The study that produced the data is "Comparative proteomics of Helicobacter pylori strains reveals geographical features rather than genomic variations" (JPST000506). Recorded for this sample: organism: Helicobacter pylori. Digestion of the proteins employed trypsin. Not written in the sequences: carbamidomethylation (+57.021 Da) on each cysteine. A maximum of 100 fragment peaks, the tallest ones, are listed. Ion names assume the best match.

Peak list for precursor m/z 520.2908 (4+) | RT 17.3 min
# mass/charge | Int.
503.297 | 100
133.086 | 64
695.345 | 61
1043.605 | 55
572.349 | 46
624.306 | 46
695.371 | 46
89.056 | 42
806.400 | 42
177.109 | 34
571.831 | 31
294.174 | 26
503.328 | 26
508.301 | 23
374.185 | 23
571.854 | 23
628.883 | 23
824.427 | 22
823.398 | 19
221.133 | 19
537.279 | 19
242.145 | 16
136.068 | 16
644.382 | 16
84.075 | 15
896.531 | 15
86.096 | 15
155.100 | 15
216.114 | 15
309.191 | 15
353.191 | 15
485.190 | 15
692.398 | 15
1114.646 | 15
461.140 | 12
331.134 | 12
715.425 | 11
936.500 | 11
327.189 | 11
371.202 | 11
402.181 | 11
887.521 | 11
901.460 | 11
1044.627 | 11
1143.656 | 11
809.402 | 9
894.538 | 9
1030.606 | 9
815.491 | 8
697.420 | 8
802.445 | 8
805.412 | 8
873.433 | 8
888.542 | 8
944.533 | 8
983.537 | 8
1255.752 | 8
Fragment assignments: 695.345: y6, 1043.605: b9, 624.306: y5, 571.831: b10^2+, 294.174: y2, 823.398: y7, 537.279: y4, 896.531: b8, 86.096: immonium L/I, 692.398: b12^2+, 936.500: y8, 805.412: y7-H2O, 1255.752: b11
Hits: {"KAEGLIRQFVLQASGWFK": "fairly high"}
Modified residues: none; Elemental formula: C98H152N26O24; Precursor error: -6.3 ppm; Bond coverage: 8 of 17; From protein: Ribosome-binding factor A (rbfA, O25688); Position in protein: 62-79; Neutral mass: 2077.134 Da